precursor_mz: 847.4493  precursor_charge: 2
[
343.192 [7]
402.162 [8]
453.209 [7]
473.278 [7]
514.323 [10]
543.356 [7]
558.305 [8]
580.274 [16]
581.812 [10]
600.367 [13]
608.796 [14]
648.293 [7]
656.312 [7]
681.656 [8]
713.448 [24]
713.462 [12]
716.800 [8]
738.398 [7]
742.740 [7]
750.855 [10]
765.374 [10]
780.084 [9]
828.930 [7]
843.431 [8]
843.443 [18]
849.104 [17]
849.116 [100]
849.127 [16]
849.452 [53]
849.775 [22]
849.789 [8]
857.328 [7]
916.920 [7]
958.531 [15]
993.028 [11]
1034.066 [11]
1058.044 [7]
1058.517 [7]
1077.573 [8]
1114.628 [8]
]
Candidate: IDDHVGVAIAGLTADAR (prob. 0.60) / none of these (prob. 0.40)
Measured neutral mass: 1692.884 Da
Peaks accounted for:
  580.274 b5
  958.531 y10
  1114.628 y12

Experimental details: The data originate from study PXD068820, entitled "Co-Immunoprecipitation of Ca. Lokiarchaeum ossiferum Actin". The sample is from Candidatus Lokiarchaeum ossiferum. Protease: trypsin. The instrument was timsTOF HT.